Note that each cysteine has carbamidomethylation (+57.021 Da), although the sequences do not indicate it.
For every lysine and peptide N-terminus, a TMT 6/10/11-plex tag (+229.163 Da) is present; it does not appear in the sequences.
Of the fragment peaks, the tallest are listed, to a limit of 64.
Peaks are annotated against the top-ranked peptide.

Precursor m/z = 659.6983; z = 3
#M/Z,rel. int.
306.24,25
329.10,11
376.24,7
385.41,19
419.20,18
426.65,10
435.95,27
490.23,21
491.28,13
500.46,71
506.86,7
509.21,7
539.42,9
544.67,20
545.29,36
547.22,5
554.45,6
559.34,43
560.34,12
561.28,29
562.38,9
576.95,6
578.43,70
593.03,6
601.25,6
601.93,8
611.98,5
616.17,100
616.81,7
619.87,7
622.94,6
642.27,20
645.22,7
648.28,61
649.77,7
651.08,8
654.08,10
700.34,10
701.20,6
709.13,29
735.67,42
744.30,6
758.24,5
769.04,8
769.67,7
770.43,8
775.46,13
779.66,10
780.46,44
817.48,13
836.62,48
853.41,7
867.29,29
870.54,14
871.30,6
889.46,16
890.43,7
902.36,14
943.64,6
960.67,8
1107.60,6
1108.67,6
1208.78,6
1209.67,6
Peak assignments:
306.24 → y2
419.20 → y3
490.23 → y4
561.28 → y5
775.46 → y7
889.46 → y8
960.67 → y9
1107.60 → y10
554.45 → y10++
1208.78 → y11
559.34 → b4
385.41 → b6++
870.54 → b7
509.21 → b8++
545.29 → b9++
601.93 → b10++
709.13 → b12++
836.62 → b15++
902.36 → b16++
853.41 → b7-NH3
500.46 → b8-H2O++
735.67 → b13-H2O++
654.08 → parent-H2O+++
560.34 → b4 13C
562.38 → y5 13C
890.43 → y8 13C
1209.67 → y11 13C
Best hit: GTGNPLTFANLTAALMR 99%
Chemical formula: C84[13C]4H146N23[15N]O25S
Protein match: Inositol 1 (PAPYR_211, A0ABQ8UZI5)
Position in protein: 1808-1824
Organism: Paratrimastix pyriformis
Neutral mass: 1976.073 Da
Stretches of unproven order: G1-N4, P5-L6, L11-T12

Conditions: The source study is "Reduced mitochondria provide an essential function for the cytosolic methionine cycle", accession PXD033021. The sample was obtained from Paratrimastix pyriformis. Conditions of this sample: material: cells; tmt channels: differential centrifugation subcellular fractions (LOPIT). Enzyme used for proteolysis: trypsin. Spectra were acquired by CID fragmentation; the instrument was Orbitrap Fusion. Expect fragment mass errors of up to 0.5 m/z.